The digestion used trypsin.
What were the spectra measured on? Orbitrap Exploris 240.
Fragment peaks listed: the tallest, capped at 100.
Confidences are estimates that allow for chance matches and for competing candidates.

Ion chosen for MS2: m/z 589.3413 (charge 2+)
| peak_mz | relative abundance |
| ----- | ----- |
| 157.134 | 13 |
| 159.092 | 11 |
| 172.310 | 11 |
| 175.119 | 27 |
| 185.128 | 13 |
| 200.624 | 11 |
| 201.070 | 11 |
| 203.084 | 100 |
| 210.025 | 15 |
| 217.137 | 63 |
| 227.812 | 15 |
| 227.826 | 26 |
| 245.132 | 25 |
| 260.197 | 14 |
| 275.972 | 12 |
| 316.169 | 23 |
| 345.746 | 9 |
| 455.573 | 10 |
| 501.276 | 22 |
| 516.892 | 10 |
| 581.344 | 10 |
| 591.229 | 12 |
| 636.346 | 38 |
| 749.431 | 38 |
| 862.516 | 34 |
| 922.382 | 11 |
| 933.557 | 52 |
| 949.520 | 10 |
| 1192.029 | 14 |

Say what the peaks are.
y1 at 175.119 | y5 at 636.346 | y6 at 749.431 | y7 at 862.516 | y8 at 933.557 | b2 at 245.132 | b3 at 316.169 | b6-H2O at 581.344 | a2 at 217.137 | IA-CO internal at 157.134 | IA internal at 185.128

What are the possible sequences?
MIALIGQLYR (very strong)

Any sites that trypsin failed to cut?
Missed sites: 0.

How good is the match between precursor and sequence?
Expected m/z 589.3417; deviation -0.7 ppm.